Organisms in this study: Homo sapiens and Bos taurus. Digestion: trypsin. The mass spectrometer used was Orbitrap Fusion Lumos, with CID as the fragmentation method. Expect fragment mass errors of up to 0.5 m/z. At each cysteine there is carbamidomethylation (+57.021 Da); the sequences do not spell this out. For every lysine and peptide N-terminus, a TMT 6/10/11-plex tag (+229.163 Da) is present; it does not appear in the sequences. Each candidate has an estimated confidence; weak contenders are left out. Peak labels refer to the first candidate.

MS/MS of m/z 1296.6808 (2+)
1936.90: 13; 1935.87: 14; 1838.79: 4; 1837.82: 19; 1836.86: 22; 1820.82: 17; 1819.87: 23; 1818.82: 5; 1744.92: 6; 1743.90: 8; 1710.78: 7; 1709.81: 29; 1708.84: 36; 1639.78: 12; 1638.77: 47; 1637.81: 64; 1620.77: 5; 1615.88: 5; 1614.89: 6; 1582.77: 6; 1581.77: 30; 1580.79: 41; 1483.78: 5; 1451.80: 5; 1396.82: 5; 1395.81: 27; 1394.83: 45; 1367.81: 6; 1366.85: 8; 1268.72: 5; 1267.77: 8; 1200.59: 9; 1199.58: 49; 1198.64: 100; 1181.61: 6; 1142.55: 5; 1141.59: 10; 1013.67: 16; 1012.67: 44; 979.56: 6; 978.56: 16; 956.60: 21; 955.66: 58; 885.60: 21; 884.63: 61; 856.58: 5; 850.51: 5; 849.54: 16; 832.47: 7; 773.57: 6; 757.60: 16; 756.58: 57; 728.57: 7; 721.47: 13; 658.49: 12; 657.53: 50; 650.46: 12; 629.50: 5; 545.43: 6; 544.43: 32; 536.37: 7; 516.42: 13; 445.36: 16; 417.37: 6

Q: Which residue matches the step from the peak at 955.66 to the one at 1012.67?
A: A residue mass of 57.02, that of glycine (G), matches the observed gap of 57.01.

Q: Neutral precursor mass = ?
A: With 1.00728 as the proton mass, (m/z − 1.00728) × 2 = 2591.347 Da.

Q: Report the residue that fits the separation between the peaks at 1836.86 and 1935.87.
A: The peaks are 99.01 apart, matching valine (V) with residue mass 99.07.

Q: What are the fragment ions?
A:
ion	m/z
y8	1198.64
y12	1637.81
b7	884.63
b8	955.66
b6	756.58
b5	657.53
y8+i	1199.58
y12+i	1638.77
b12	1394.83
b9	1012.67
y11	1580.79
y13	1708.84
b4	544.43
y11+i	1581.77
y13+i	1709.81
b12+i	1395.81
y14-NH3	1819.87
y14	1836.86
b7+i	885.60
b8+i	956.60
y14+i	1837.82
y14-NH3+i	1820.82
b3	445.36
b9+i	1013.67
y5	849.54
b6+i	757.60
y6	978.56
y15	1935.87
a4	516.42
y15+i	1936.90
y4	721.47
b5+i	658.49
y3	650.46
y7	1141.59
a12	1366.85
b15	1743.90
a11	1267.77
y5-NH3	832.47
y2	536.37
a6	728.57
b15+i	1744.92
y8-NH3	1181.61
y6+i	979.56
b14	1614.89
b4+i	545.43
a3	417.37
b14+i	1615.88
y5+i	850.51
b13	1451.80
y7+i	1142.55
y14-H2O	1818.82
a5	629.50
y12-NH3	1620.77
y10	1483.78
a7	856.58

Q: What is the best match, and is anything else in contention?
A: {"AGSVLVQAGPWVGYEQANCK": "99%"}

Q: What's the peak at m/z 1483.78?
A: For m/z 1483.78, the assignment is y10: the last 10 residues (WVGYEQANCK), charge 1+.